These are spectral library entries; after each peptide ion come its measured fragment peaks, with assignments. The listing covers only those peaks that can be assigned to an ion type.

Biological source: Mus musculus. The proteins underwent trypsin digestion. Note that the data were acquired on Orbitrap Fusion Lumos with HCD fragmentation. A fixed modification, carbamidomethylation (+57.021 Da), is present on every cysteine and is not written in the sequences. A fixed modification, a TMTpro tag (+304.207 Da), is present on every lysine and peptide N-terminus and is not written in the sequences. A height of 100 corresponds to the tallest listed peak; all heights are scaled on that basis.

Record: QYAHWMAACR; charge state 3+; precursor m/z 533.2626
110.071 : 100 (imm. H)
136.076 : 20 (imm. Y)
158.092 : 4 (y1-17)
159.092 : 27 (imm. W)
175.119 : 17 (y1)
209.103 : 4 (int AH)
296.150 : 6 (int HW-28)
305.215 : 20 (tag ion)
318.124 : 12 (y2-17)
324.145 : 6 (int HW)
389.163 : 12 (y3-17)
402.720 : 22 (b4^2+)
406.186 : 6 (y3)
433.273 : 43 (b1)
460.197 : 4 (y4-17)
466.205 : 9 (y7^2+)
477.224 : 29 (y4)
495.760 : 5 (b5^2+)
561.279 : 4 (b6^2+)
568.341 : 10 (a2)
596.337 : 48 (b2)
608.265 : 64 (y5)
639.380 : 10 (a3)
667.374 : 71 (b3)
777.322 : 4 (y6-17)
794.344 : 76 (y6)
804.435 : 9 (b4)
931.403 : 19 (y7)
1002.444 : 10 (y8)
1165.500 : 7 (y9)
Posterior probability: 99%

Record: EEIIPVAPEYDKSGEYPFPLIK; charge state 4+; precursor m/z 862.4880
120.081 : 5 (imm. F)
136.075 : 6 (imm. Y)
169.134 : 12 (int PV-28)
183.149 : 24 (int IP-28)
197.128 : 13 (int PV)
211.144 : 16 (int IP)
217.133 : 11 (int PF-28)
227.103 : 9 (int PE)
245.129 : 5 (int PF)
268.166 : 17 (int PVA)
305.214 : 8 (tag ion)
342.181 : 4 (int PFP)
387.774 : 15 (y4^2+)
434.257 : 8 (b1)
451.320 : 55 (y1)
455.267 : 5 (int PFPL)
505.191 : 3 (int PEYD)
535.307 : 4 (a2)
563.301 : 30 (b2)
564.405 : 47 (y2)
648.390 : 7 (a3)
676.384 : 65 (b3)
677.490 : 10 (y3)
761.475 : 4 (a4)
774.542 : 60 (y4)
789.469 : 100 (b4)
921.610 : 10 (y5)
937.500 : 3 (int PEYDK)
985.590 : 11 (b6)
1018.666 : 15 (y6)
1024.526 : 4 (int PEYDKS)
1056.628 : 14 (b7)
1133.601 : 6 (b15^2+)
1215.145 : 5 (b16^2+)
1215.640 : 10 (b16^2+ iso1)
Posterior probability: 99%

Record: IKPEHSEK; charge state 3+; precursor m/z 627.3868
110.071 : 41 (imm. H)
305.215 : 77 (tag ion)
390.306 : 39 (a1)
418.300 : 97 (b1)
425.805 : 43 (b2^2+)
451.320 : 88 (y1)
538.853 : 72 (b4^2+)
580.363 : 31 (y2)
621.385 : 37 (precursor-18^3+)
641.888 : 28 (b6-18^2+)
667.397 : 94 (y3)
731.928 : 56 (y7^2+)
804.456 : 56 (y4)
850.598 : 59 (b2)
1030.550 : 100 (y6)
Posterior probability: 99%

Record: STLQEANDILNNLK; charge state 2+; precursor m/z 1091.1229
305.214 : 45 (tag ion)
392.246 : 34 (b1)
451.320 : 100 (y1)
493.295 : 35 (b2)
564.405 : 34 (y2)
606.380 : 34 (b3)
678.448 : 62 (y3)
734.439 : 46 (b4)
792.489 : 50 (y4)
863.481 : 79 (b5)
905.578 : 45 (y5)
934.520 : 25 (b6)
1018.659 : 25 (y6)
1133.687 : 23 (y7)
1163.580 : 95 (b8)
1503.790 : 28 (b11)
Posterior probability: 99%